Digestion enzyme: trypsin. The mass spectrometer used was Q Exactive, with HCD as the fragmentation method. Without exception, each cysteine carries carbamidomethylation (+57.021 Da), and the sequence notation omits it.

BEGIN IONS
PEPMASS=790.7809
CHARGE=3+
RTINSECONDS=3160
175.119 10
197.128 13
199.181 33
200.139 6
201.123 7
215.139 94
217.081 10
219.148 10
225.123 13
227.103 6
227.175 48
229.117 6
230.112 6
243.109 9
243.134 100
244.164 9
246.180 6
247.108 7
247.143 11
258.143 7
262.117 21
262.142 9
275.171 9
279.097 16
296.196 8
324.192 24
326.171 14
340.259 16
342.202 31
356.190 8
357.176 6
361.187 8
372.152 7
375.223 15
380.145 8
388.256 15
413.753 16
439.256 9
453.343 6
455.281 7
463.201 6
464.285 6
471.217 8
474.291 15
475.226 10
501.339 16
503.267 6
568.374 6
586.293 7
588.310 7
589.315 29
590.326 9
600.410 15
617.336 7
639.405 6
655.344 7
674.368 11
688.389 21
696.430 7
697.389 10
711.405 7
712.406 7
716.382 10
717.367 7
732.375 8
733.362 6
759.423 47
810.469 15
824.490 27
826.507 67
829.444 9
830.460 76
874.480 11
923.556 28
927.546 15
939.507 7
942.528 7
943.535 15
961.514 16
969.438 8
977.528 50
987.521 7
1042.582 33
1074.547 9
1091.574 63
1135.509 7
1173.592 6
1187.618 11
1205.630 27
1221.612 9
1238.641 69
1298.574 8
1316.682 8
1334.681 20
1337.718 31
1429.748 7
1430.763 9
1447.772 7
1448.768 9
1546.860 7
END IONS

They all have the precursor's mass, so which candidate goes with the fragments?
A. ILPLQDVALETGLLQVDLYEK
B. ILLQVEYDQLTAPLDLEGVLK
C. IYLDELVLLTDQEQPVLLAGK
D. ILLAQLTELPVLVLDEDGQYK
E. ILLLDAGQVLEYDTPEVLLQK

Answer: E
How many b and y ions match? 2 for A, 3 for B, 4 for C, 2 for D and 21 for E.

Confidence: firm, 99%
Fragment ions: 199.18: a2; 227.18: b2; 258.14: y2-NH3; 275.17: y2; 326.17: int PEV; 340.26: b3; 357.18: int LDAG; 372.15: int DAGQ; 380.15: int YDT; 388.26: y3; 413.75: y7 2+; 439.26: int PEVL; 453.34: b4; 455.28: y8-H2O 2+; 464.29: y8 2+; 501.34: y4; 568.37: b5; 600.41: y5; 639.41: b6; 696.43: b7; 824.49: b8; 826.51: y7; 829.44: y14-NH3 2+; 923.56: b9; 927.55: y8; 1042.58: y9; 1187.62: y10-H2O; 1205.63: y10; 1316.68: y11-H2O; 1334.68: y11; 1429.75: y12-H2O; 1430.76: y12-NH3; 1447.77: y12; 1448.77: y12 isotope; 1546.86: y13
Likely co-fragmented peptide: EIVFNFAAVDVLDK (2+), giving 243.13: b2; 262.14: y2; 342.20: b3; 375.22: y3; 474.29: y4; 589.32: y5; 688.39: y6; 759.42: y7; 830.46: y8; 977.53: y9; 1091.57: y10; 1238.64: y11; 1337.72: y12